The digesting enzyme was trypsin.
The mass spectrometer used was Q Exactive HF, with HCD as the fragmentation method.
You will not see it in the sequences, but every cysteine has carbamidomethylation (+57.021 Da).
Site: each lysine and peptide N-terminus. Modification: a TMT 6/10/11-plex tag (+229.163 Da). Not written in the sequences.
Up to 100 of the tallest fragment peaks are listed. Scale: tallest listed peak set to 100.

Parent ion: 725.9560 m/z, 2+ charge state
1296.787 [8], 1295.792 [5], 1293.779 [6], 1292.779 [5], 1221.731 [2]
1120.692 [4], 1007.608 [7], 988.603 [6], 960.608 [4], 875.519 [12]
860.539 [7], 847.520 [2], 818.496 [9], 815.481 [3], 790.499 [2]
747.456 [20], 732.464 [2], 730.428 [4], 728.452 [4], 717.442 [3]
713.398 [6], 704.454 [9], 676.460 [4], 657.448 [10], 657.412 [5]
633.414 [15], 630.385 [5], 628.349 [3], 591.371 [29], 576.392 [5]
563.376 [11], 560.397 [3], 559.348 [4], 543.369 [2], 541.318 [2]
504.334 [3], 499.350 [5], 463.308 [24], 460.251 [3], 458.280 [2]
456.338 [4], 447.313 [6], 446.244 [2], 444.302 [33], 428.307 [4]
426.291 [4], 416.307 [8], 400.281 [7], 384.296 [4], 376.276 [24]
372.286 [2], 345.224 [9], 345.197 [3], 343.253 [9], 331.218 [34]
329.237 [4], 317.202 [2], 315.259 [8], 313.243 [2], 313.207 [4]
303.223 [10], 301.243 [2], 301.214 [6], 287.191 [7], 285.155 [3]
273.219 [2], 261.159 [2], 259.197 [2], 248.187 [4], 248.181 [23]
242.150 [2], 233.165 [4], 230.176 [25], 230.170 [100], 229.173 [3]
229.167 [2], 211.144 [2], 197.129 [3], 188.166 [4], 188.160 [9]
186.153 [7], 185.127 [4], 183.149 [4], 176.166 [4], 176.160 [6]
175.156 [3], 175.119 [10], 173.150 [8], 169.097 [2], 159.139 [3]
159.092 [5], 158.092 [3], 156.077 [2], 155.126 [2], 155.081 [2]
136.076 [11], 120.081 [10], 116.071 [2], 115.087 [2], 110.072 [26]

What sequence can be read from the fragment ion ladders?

The precursor ion at m/z 725.9560 carries charge 2+, so its neutral mass is 1449.897 Da.

The y ions, taken from the C-terminus, build up from water plus a proton (19.018):
y1 376.276: +357.258 = K(+229.16)
y2 463.308: +87.032 = S
y3 576.392: +113.084 = L/I
y4 633.414: +57.022 = G
y5 747.456: +114.042 = N
y6 860.539: +113.083 = L/I
y7 1007.608: +147.069 = F
y8 1120.692: +113.084 = L/I
Gap between the last y ion and the whole peptide (MH+): 330.21 = T with the terminal +229.16

b ladder, starting at 1.007 for a proton, read from the N-terminus:
b1 331.218: +330.211 = T with the terminal +229.16
b2 444.302: +113.084 = L/I
b3 591.371: +147.069 = F
b4 704.454: +113.083 = L/I
b5 818.496: +114.042 = N
b6 875.519: +57.023 = G
b7 988.603: +113.084 = L/I
Step from the last b ion to MH+ less water: 444.29 = a gap consistent with K(+229.16) + S

Answer: the peptide is TLFINGISK, with calculated mass 1449.896 Da. Caveat: nothing in these steps tells L from I.

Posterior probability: 99%
Fragment ions: [(120.081, "Imm-F"), (230.170, "tag ion"), (285.155, "internal ING"), (303.223, "a1"), (331.218, "b1"), (376.276, "y1"), (416.307, "a2"), (426.291, "b2-18"), (444.302, "b2"), (463.308, "y2"), (563.376, "a3"), (576.392, "y3"), (591.371, "b3"), (633.414, "y4"), (676.460, "a4"), (704.454, "b4"), (717.442, "parent-17(2+)"), (730.428, "y5-17"), (747.456, "y5"), (790.499, "a5"), (818.496, "b5"), (847.520, "a6"), (860.539, "y6"), (875.519, "b6"), (960.608, "a7"), (988.603, "b7"), (1007.608, "y7"), (1120.692, "y8")]